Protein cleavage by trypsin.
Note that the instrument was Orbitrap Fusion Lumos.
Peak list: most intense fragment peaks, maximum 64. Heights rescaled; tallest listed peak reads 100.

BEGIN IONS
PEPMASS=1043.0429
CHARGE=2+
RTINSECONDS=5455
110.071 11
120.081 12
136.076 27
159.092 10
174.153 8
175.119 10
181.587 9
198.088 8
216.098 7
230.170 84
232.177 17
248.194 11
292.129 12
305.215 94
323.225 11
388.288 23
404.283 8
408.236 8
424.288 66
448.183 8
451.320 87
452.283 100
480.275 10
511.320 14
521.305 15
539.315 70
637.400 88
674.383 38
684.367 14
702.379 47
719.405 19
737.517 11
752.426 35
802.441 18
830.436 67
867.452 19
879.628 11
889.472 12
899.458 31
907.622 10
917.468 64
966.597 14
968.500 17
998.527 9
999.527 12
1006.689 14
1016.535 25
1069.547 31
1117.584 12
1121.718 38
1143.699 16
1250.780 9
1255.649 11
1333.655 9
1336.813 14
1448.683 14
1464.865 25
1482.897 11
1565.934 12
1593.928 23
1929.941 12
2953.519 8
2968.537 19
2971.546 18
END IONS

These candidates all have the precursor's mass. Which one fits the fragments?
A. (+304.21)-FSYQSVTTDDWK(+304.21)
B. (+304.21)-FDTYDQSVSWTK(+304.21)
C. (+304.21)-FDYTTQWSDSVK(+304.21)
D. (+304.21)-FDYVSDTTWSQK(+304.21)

A = (+304.21)-FSYQSVTTDDWK(+304.21). Matched b and y fragment ions: 16 for A, 2 for B, 4 for C and 2 for D.

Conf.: almost certain, 99%
Matched peaks: y1 at 451.320, y2 at 637.400, y3 at 752.426, y4 at 867.452, y5 at 968.500, y6 at 1069.547, y8 at 1255.649, b1 at 452.283, b2 at 539.315, b3 at 702.379, b4 at 830.436, b5 at 917.468, b6 at 1016.535, b7 at 1117.584, b9 at 1333.655, b10 at 1448.683, b2-H2O at 521.305, b3-H2O at 684.367, b5-H2O at 899.458, b6-H2O at 998.527, a1 at 424.288, a2 at 511.320, a3 at 674.383, a4 at 802.441, a5 at 889.472, int(QS-H2O) at 198.088, int(QS) at 216.098, int(YQ) at 292.129, imm F at 120.081, imm Y at 136.076, imm W at 159.092, cleaved tag at 305.215